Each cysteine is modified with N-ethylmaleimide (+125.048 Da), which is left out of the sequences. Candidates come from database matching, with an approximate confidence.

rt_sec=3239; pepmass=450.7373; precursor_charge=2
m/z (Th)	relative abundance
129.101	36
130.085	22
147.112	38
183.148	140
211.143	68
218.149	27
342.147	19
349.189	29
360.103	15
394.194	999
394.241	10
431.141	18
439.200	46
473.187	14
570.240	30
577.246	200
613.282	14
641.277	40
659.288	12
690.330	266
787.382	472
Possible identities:
- LPICMAK (prob. 99%)
PTMs: only the fixed ones; Chemical formula: C40H69N9O10S2; Intensity explained: 99%; Cleavages seen: 6 of 6; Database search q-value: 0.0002; Neutral mass: 899.460 Da
Peak annotations: y1-H2O at 129.101, y1-NH3 at 130.085, y1 at 147.112, a2 at 183.148, b2 at 211.143, y2 at 218.149, int. IC at 342.147, y3 at 349.189, int. CM at 360.103, y6 2+ at 394.194, int. CMA at 431.141, int. PIC at 439.200, int. ICM at 473.187, int. PICM at 570.240, y4 at 577.246, int. PICMA at 641.277, y5 at 690.330, y6 at 787.382

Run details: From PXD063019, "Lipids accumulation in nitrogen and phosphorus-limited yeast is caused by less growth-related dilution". The study's record names Yarrowia lipolytica and Rhodotorula toruloides. Experimental condition: strain: IFO0880; material: cells; method: label-free data-dependent acquisition, Orbitrap Fusion Lumos. The proteins had been digested by trypsin. Precursor fragmentation: HCD.